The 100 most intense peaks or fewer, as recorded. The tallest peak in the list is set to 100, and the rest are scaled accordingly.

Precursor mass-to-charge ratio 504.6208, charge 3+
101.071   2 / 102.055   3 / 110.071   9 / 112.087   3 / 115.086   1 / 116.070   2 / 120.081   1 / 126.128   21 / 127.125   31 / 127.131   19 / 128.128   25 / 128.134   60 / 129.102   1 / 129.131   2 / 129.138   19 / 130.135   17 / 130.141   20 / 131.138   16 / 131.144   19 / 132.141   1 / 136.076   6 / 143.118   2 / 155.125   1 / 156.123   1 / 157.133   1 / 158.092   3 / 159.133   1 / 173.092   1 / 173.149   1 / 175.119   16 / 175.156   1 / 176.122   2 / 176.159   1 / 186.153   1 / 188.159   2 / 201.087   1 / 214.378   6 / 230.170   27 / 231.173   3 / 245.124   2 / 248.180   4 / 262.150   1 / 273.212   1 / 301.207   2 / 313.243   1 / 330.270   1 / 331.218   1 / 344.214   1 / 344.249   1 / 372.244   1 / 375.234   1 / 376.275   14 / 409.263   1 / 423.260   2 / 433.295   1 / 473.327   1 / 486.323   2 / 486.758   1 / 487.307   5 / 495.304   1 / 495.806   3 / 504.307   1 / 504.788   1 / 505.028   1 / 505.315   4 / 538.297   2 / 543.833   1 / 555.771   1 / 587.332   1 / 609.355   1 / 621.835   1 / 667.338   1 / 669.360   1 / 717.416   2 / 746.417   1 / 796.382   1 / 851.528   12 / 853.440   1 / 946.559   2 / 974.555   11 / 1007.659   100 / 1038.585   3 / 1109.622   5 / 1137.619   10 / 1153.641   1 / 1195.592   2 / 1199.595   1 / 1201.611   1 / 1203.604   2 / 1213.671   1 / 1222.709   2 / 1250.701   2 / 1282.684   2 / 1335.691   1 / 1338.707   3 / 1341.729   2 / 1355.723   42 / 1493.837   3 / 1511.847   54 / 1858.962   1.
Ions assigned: 102.055 -> imm. E; 112.087 -> imm. R-NH3; 126.128 -> reporter; 127.125 -> reporter; 127.131 -> reporter; 128.128 -> reporter; 128.134 -> reporter; 129.131 -> reporter; 129.138 -> reporter; 130.135 -> reporter; 130.141 -> reporter; 131.138 -> reporter; 131.144 -> reporter; 132.141 -> reporter iso1; 136.076 -> imm. Y; 158.092 -> y(1)-NH3; 175.119 -> y(1); 176.122 -> y(1) iso1; 230.170 -> intact tag; 231.173 -> intact tag iso1; 245.124 -> y(2)-NH3; 262.150 -> y(2); 331.218 -> a(1); 375.234 -> y(3); 423.260 -> b(3)(2+); 538.297 -> y(4); 667.338 -> y(5); 796.382 -> y(6); 946.559 -> a(4); 974.555 -> b(4); 1109.622 -> a(5); 1137.619 -> b(5); 1153.641 -> y(7); 1222.709 -> a(6); 1250.701 -> b(6); 1511.847 -> p
ID: (+229.16)-EK(+229.16)EEYISR
Est. probability: 0.90
Calculated mass: 1510.8397 Da
Error: +0.6 ppm
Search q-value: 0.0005
Organism: Homo sapiens

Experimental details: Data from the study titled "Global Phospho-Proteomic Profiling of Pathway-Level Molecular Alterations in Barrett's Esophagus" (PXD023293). Sampled organism(s): Homo sapiens. Recorded for this sample: material: esophageal biopsy; multiplexed: Barrett's esophagus, paired adjacent normal and non-Barrett's control biopsies. The protein sample was treated with trypsin for digestion. Note that the instrument was Q Exactive HF-X. The software merged each recognised isotope cluster into one peak at charge 1.